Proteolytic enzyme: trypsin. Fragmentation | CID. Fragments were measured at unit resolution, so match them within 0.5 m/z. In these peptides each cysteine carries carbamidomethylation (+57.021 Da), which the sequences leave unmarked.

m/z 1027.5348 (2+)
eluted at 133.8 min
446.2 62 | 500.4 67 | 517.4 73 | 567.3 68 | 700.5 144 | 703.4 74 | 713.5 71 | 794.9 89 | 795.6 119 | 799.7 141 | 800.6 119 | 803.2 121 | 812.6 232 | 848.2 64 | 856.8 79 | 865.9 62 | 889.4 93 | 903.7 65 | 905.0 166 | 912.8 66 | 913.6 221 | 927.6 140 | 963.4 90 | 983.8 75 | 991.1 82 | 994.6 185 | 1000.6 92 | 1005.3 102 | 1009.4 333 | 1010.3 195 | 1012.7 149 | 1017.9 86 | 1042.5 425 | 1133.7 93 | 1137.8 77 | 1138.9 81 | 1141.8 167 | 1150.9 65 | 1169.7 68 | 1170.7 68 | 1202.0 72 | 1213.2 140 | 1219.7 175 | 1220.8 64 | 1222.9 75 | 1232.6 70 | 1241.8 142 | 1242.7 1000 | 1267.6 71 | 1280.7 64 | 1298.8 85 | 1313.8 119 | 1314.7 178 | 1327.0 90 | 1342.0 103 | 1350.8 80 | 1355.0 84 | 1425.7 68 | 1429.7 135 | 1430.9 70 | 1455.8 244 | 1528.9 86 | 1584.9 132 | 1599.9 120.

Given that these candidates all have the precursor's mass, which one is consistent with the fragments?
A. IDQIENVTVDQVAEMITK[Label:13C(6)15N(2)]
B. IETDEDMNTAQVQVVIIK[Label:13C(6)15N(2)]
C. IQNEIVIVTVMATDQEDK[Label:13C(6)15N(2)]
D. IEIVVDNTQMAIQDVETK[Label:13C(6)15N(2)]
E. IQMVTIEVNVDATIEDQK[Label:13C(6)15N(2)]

A, sequence IDQIENVTVDQVAEMITK[Label:13C(6)15N(2)]. Count the b and y ions that match: 16 for A, 3 for B, 1 for C, 6 for D and 4 for E.

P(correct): 99%
Ions assigned:
m/z 500.4: y4
m/z 700.5: y6
m/z 799.7: y7
m/z 927.6: y8
m/z 1042.5: y9
m/z 1141.8: y10
m/z 1242.7: y11
m/z 1342.0: y12
m/z 1455.8: y13
m/z 1584.9: y14
m/z 713.5: b6
m/z 812.6: b7
m/z 913.6: b8
m/z 1012.7: b9
m/z 1425.7: b13
m/z 795.6: b7-NH3
m/z 994.6: b9-H2O